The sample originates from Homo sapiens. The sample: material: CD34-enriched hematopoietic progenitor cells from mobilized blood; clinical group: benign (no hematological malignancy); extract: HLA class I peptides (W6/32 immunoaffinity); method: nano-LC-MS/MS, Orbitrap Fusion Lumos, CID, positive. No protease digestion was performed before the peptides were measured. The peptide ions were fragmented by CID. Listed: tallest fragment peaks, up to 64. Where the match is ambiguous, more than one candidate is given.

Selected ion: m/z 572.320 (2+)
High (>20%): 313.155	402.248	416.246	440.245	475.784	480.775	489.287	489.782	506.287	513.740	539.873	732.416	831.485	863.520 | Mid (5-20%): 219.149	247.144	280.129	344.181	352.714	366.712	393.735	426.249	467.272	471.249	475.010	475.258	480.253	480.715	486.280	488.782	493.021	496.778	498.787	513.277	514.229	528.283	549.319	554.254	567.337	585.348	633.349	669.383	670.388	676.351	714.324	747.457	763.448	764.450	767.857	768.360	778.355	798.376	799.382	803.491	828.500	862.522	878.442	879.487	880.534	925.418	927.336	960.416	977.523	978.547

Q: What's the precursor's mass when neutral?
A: From (m/z − 1.00728) × 2 we get 1142.625 Da.

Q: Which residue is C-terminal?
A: Phenylalanine, symbol F.

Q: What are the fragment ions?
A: 313.155 is y2 | 393.735 is y6 2+ | 486.280 is b4 | 585.348 is b5 | 732.416 is b6 | 366.712 is b6 2+ | 831.485 is b7 | 416.246 is b7 2+ | 978.547 is b8 | 489.782 is b8 2+ | 567.337 is b5-H2O | 480.775 is b8-H2O 2+ | 803.491 is a7

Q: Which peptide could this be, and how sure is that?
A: SRNKVFVFF
Confidence: 0.99